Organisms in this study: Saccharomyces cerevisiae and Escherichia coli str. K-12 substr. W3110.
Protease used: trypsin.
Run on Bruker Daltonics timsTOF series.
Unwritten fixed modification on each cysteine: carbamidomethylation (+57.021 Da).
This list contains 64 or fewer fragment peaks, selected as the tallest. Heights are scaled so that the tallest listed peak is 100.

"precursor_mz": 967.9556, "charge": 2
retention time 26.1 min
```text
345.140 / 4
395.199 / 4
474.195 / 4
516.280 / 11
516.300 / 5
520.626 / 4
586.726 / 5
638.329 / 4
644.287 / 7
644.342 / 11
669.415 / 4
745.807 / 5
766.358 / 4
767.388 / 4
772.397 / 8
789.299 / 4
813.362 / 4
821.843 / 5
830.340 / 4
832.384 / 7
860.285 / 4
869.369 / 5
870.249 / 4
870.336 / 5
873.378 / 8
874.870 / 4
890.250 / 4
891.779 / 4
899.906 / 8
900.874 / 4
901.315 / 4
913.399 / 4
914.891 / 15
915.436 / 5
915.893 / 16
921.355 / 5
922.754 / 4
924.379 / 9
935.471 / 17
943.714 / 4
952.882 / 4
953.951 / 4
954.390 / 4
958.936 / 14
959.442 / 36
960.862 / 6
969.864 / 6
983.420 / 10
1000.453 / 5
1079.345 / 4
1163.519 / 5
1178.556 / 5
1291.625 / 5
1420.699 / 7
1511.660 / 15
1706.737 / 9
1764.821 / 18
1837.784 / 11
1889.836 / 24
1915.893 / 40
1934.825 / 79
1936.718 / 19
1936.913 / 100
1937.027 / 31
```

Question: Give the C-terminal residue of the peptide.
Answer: R, arginine.

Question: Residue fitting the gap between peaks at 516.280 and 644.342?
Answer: The separation is 128.062, consistent with glutamine (Q) at residue mass 128.059.

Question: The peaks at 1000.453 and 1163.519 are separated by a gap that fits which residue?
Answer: The two peaks differ by 163.066; this matches tyrosine (Y), residue mass 163.063.

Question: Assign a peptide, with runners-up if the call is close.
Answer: GISEQELNEYQQNVQR 99%

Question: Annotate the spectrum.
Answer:
516.28 y4
644.34 y5
772.40 y6
935.47 y7
1178.56 y9
1291.63 y10
1420.70 y11
1764.82 y14
644.29 b6
1000.45 b9
1163.52 b10
766.36 y12-NH3^2+
983.42 b9-NH3
959.44 precursor-NH3^2+
345.14 internal SEQ

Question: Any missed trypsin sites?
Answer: No missed cleavages.

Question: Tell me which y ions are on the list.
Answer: y4, y5, y6, y7, y9, y10, y11 and y14.

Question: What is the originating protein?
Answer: Probable zinc protease PqqL (pqqL, P31828, Escherichia coli), residues 850 to 865.

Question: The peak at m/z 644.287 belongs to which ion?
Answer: mz=644.287; ion=b6; description=the first 6 residues (GISEQE), charge 1+